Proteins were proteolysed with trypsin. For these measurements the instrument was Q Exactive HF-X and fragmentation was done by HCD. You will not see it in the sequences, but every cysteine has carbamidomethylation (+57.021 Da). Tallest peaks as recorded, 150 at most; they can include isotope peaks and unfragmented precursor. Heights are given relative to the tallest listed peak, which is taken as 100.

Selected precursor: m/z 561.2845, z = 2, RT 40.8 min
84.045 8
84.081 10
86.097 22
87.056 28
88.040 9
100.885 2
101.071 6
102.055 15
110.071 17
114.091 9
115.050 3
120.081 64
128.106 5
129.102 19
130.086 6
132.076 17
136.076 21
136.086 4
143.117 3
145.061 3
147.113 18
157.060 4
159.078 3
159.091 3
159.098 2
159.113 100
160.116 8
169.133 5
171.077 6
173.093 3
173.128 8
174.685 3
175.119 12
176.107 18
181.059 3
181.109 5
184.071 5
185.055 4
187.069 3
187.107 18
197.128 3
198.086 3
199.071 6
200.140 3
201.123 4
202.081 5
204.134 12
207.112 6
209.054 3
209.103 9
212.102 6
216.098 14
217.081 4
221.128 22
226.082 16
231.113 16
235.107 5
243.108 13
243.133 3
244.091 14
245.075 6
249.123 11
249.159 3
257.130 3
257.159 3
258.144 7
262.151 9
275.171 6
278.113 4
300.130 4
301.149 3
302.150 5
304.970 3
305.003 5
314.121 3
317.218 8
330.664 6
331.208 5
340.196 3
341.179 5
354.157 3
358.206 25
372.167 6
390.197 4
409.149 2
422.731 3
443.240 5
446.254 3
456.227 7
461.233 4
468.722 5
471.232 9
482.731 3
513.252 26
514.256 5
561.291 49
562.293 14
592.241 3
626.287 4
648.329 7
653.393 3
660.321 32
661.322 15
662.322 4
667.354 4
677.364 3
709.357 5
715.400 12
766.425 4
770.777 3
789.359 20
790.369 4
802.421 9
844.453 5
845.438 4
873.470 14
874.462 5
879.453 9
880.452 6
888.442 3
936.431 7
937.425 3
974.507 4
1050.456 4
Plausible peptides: {"NQGLFTADQK": 0.99}
Theoretical neutral mass: 1120.5513 Da
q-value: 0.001
Precursor neutral mass: 1120.554 Da
Stretches of unproven order: N1-Q2, F5-T6
Assignments:
120.081 immonium F
87.056 a(1)
86.097 immonium L/I
129.102 y(1)-H2O
147.113 y(1)
226.082 b(2)-NH3
243.108 b(2)
84.081 immonium K-NH3
879.453 y(8)
88.040 immonium D
84.045 immonium Q-NH3
258.144 y(2)-NH3
275.171 y(2)
101.071 immonium Q
130.086 y(1)-NH3
880.452 y(8) isotope
709.357 y(6)
461.233 y(4)
300.130 b(3)
390.197 y(3)
257.159 y(2)-H2O